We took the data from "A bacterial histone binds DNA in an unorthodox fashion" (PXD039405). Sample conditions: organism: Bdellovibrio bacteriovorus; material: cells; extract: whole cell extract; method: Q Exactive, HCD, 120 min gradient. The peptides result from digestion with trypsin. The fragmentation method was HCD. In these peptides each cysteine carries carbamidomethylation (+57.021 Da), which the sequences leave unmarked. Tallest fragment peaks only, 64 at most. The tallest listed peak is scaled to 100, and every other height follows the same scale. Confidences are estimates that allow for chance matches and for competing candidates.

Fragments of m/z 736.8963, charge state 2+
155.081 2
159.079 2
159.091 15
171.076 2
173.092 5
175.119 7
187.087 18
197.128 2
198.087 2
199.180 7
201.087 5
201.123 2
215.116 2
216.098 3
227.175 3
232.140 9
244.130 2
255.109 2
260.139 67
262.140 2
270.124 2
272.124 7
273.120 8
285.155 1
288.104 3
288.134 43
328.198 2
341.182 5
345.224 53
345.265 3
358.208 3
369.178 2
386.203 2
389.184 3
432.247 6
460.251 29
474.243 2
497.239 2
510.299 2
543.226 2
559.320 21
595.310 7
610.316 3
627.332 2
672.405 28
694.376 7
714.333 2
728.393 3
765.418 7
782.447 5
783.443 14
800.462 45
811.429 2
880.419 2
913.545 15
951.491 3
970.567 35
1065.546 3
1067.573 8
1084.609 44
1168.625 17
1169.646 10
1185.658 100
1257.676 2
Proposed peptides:
1) TWTNGLQLVDLGR	almost certain, 99%
Elemental formula: C65H105N19O20; Monoisotopic mass: 1471.7783 Da; Precursor error: -0.2 ppm; Share of listed intensity explained: 80%; Cleavages seen: 11 of 12; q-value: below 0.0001; Protein match: PLD phosphodiesterase domain-containing protein (B9G79_12495, A0A1Z3NA63); Residues: 246-258; Measured neutral mass: 1471.778 Da; Residues the ladder does not order: T1-W2
Annotation: 159.091 (Imm-W), 175.119 (y1), 198.087 (int. TN-H2O), 215.116 (y2-NH3), 216.098 (int. TN), 232.140 (y2), 255.109 (int. TNG-H2O), 260.139 (a2), 270.124 (b2-H2O), 273.120 (int. TNG), 285.155 (int. NGL), 288.134 (b2), 328.198 (y3-NH3), 345.224 (y3), 386.203 (int. TNGL), 389.184 (b3), 460.251 (y4), 559.320 (y5), 672.405 (y6), 782.447 (y7-H2O), 783.443 (y7-NH3), 800.462 (y7), 913.545 (y8), 970.567 (y9), 1084.609 (y10), 1168.625 (y11-NH3), 1185.658 (y11)